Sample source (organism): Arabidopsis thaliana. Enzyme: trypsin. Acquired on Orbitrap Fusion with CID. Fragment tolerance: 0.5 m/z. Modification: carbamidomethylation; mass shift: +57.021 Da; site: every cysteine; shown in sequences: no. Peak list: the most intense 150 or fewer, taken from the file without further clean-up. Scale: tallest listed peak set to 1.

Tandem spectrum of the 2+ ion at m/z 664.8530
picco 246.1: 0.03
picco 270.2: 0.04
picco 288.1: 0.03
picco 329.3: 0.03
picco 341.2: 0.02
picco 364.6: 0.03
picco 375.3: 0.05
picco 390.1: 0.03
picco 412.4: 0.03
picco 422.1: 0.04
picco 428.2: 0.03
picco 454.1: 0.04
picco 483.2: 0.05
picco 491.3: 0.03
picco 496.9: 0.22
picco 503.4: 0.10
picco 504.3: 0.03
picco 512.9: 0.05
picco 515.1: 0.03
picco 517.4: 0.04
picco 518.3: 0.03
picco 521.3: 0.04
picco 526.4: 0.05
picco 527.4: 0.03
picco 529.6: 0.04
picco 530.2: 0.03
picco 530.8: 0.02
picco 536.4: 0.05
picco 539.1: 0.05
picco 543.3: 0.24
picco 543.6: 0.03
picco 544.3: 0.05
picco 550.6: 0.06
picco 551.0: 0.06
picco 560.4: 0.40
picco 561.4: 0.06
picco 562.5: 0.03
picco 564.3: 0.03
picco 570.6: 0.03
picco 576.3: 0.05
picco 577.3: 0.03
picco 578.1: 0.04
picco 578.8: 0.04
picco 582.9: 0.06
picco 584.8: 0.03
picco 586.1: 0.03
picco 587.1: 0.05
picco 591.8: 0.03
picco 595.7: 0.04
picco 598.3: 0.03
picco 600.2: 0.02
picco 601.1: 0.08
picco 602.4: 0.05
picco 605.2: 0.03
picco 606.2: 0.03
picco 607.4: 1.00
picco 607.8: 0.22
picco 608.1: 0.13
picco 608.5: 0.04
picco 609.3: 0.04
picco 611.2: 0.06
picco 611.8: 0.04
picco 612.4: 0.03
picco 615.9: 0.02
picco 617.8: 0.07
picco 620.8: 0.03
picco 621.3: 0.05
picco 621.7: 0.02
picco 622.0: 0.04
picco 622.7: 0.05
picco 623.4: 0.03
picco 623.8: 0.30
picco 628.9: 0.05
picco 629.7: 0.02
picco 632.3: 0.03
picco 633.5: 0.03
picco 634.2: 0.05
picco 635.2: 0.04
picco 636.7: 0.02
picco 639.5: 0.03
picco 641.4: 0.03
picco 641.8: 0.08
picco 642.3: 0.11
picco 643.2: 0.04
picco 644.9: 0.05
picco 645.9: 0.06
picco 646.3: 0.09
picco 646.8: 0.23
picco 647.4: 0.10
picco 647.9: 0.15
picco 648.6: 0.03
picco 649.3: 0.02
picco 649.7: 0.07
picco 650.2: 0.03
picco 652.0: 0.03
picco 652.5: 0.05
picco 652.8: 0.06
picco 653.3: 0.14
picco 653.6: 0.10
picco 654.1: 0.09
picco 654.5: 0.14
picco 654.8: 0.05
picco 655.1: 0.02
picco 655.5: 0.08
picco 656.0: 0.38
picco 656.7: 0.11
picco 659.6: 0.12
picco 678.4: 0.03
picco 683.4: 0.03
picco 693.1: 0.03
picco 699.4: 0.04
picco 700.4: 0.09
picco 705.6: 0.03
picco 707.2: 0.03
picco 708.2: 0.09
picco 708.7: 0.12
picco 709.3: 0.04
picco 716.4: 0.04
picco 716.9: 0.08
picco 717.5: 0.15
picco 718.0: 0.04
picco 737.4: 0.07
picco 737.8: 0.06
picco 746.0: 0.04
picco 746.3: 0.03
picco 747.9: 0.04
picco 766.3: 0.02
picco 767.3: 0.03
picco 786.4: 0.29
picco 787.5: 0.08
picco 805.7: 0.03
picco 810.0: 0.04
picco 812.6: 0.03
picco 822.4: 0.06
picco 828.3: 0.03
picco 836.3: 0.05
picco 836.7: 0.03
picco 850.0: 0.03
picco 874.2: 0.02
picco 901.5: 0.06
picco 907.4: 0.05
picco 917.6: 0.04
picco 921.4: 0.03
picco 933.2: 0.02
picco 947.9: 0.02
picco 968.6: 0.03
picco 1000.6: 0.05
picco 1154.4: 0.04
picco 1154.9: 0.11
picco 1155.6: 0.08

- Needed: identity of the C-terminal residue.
  Arginine [R].

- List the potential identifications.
  1. DGRVDGVIVGADR, probability 0.99

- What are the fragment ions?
  b4 = 428.2, y5 = 517.4, b5 = 543.3, b6 = 600.2, y12++ = 607.4, precursor-H2O++ = 656.0, b7 = 699.4, y8 = 786.4, y8 isotope = 787.5, y9 = 901.5, b10 = 968.6, y10 = 1000.6

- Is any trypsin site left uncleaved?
  Cleavage was missed after R3, for a total of 1.